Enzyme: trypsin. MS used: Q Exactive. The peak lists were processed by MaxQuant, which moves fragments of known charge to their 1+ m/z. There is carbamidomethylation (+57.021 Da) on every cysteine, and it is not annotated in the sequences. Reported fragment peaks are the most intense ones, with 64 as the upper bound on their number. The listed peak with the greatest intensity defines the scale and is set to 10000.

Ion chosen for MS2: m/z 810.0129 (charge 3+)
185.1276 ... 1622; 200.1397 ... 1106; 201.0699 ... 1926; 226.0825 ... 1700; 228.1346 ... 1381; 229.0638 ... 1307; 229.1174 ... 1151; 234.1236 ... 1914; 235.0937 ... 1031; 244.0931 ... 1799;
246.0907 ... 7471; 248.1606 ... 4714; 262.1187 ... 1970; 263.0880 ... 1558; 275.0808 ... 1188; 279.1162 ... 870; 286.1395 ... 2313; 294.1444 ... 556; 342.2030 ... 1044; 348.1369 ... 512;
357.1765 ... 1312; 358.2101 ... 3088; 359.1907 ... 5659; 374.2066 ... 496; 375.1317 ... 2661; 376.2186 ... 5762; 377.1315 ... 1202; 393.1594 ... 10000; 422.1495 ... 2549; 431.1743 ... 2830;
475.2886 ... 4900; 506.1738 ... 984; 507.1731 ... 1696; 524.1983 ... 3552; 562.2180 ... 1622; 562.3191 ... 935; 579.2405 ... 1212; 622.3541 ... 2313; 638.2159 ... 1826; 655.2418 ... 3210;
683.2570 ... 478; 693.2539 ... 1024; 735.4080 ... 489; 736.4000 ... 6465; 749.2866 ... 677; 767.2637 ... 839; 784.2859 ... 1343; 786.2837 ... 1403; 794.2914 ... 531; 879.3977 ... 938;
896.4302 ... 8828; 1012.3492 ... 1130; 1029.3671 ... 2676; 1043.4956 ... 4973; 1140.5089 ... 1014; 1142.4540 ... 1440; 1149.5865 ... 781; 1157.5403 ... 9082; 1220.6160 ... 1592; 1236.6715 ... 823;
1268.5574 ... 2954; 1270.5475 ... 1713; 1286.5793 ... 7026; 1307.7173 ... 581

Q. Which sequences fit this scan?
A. MNFMMMENIENFCNFVQTK
Confidence: 99%

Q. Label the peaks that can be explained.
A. 248.16 = y2, 376.22 = y3, 475.29 = y4, 622.35 = y5, 736.40 = y6, 896.43 = y7, 1043.50 = y8, 1157.54 = y9, 1286.58 = y10, 246.09 = b2, 393.16 = b3, 524.20 = b4, 655.24 = b5, 786.28 = b6, 1029.37 = b8, 1142.45 = b9, 358.21 = y3-H2O, 359.19 = y3-NH3, 879.40 = y7-NH3, 1140.51 = y9-NH3, 229.06 = b2-NH3, 507.17 = b4-NH3, 638.22 = b5-NH3, 1012.35 = b8-NH3, 200.14 = int(NI-CO), 226.08 = int(EN-H2O), 228.13 = int(NI), 234.12 = int(NF-CO), 235.09 = int(MM-CO), 244.09 = int(EN), 262.12 = int(NF), 263.09 = int(MM), 275.08 = int(CN), 279.12 = int(FM), 357.18 = int(ENI), 375.13 = int(MEN), 422.15 = int(NFC), 506.17 = int(MMEN)

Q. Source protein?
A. Apple domain-containing protein (NEMVEDRAFT_v1g244226, A7SC13), residues 667 to 685 (shared; other genes: 1).

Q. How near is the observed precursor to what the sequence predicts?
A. With a calculated m/z of 810.0136, the error comes to -0.9 ppm.

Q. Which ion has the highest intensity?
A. The ion b3 gives the peak at m/z 393.1594; it corresponds to the first 3 residues (MNF), charge 1+.

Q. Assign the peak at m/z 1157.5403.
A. m/z 1157.5403 represents y9, namely the last 9 residues (NFCNFVQTK), charge 1+.